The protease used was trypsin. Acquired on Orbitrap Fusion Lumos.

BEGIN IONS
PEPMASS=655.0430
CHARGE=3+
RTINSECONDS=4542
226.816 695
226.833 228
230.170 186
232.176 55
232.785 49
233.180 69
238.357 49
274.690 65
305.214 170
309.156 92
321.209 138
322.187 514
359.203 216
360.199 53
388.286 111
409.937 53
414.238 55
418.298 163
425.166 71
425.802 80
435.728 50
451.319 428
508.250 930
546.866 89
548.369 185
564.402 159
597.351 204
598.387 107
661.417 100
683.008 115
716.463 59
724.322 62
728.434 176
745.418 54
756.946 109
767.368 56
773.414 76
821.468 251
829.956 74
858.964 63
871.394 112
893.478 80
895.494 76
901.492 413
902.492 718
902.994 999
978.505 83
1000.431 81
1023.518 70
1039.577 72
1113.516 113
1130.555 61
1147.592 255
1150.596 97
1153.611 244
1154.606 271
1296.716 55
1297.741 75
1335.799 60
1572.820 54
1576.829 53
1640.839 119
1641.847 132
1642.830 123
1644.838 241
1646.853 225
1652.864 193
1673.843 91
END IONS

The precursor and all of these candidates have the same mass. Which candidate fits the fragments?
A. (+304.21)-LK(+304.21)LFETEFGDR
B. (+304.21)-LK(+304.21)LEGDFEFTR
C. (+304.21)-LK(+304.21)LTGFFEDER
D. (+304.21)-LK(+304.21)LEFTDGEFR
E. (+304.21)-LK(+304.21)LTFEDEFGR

Select D ((+304.21)-LK(+304.21)LEFTDGEFR).

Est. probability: 0.99
Fragment matches: y2 +FR at 322.19 | y4 +GE at 508.25 | y6 +TD at 724.32 | y7 +F at 871.39 | y8 +E at 1000.43 | y9 +L at 1113.52 | y10^2+ +K(+304.21) at 773.41 | b1 +(+304.21)-L at 418.30 | b2^2+ +K(+304.21) at 425.80 | b4^2+ +LE at 546.87 | b7^2+ +FTD at 728.43 | b8^2+ +G at 756.95 | b9^2+ +E at 821.47 | intact tag at 305.21